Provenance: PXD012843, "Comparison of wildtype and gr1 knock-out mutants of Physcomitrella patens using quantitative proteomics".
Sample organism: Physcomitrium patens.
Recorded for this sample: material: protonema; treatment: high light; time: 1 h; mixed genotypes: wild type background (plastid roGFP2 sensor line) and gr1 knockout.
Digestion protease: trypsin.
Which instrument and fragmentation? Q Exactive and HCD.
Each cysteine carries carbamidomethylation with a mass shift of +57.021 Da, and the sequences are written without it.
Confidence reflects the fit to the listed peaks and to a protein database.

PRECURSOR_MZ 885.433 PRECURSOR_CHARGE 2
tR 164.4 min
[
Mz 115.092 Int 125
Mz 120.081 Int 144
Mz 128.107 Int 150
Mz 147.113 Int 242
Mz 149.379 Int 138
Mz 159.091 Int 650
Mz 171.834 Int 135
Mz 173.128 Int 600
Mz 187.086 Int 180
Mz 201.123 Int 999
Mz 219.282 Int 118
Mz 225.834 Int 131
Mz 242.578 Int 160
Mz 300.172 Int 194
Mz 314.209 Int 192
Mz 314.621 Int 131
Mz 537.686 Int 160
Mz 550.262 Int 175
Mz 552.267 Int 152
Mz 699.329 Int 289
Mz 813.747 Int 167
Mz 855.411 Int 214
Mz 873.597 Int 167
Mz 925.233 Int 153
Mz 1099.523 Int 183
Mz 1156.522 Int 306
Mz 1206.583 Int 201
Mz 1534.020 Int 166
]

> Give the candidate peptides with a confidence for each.
TVLWNGPM[+15.9949]GVFEFEK (secure)

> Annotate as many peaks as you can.
147.113	y1 +K
552.267	y4 +EFE
699.329	y5 +F
855.411	y7 +GV
1099.523	y9 +PM[+15.9949]
550.262	y9 2+
1156.522	y10 +G
201.123	b2 +TV
314.209	b3 +L
1206.583	y11-CH4SO
173.128	a2
300.172	internal-LW
120.081	immonium F
159.091	immonium W

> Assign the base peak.
The ion b2 accounts for m/z 201.123: the first 2 residues (TV), charge 1+.